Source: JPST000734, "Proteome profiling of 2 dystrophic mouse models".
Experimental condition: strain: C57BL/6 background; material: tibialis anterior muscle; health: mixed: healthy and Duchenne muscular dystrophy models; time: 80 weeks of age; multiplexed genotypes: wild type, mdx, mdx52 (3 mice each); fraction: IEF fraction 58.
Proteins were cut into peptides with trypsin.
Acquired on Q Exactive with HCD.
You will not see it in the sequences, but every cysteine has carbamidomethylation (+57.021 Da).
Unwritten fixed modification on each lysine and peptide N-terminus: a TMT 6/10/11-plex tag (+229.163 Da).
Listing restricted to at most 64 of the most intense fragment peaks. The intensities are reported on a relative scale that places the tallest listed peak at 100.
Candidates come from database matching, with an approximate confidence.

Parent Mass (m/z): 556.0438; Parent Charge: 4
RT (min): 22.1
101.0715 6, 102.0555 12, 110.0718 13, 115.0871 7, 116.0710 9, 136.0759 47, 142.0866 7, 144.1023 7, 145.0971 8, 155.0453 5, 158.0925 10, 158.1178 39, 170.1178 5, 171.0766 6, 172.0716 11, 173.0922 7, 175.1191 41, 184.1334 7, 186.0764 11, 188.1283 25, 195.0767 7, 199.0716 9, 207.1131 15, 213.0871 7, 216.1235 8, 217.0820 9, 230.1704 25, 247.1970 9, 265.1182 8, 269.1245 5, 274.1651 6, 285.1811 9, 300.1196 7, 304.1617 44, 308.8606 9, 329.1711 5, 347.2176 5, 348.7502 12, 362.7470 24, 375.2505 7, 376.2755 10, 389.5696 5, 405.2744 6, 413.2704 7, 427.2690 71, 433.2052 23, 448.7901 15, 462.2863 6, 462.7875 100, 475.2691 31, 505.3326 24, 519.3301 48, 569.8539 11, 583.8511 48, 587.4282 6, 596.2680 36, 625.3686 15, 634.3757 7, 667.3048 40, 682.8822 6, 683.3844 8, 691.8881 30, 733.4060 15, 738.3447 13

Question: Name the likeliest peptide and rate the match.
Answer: KHEAIETDTAAYEER
ID confidence: high, 99%

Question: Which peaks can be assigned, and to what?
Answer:
| m/z | ion |
|---|---|
| 175.1191 | y1 |
| 304.1617 | y2 |
| 433.2052 | y3 |
| 596.2680 | y4 |
| 667.3048 | y5 |
| 738.3447 | y6 |
| 587.4282 | b1 |
| 362.7470 | b2^2+ |
| 427.2690 | b3^2+ |
| 285.1811 | b3^3+ |
| 462.7875 | b4^2+ |
| 308.8606 | b4^3+ |
| 519.3301 | b5^2+ |
| 583.8511 | b6^2+ |
| 389.5696 | b6^3+ |
| 634.3757 | b7^2+ |
| 691.8881 | b8^2+ |
| 158.0925 | y1-NH3 |
| 625.3686 | b7-H2O^2+ |
| 682.8822 | b8-H2O^2+ |
| 733.4060 | b9-H2O^2+ |
| 145.0971 | int TA-CO |
| 173.0922 | int TA |
| 199.0716 | int TD-H2O |
| 217.0820 | int TD |
| 102.0555 | imm. E |
| 110.0718 | imm. H |
| 136.0759 | imm. Y |
| 230.1704 | cleaved tag |
| 683.3844 | b8-H2O^2+ isotope |

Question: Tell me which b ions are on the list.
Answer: b1, b2, b3, b4, b5, b6, b7 and b8.

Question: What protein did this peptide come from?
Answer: Spectrin beta chain, erythrocytic (Sptb, P15508), residues 455 to 469.

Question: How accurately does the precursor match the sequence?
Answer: Theory gives m/z 556.0430; the error is then +1.5 ppm.

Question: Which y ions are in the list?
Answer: y1, y2, y3, y4, y5 and y6.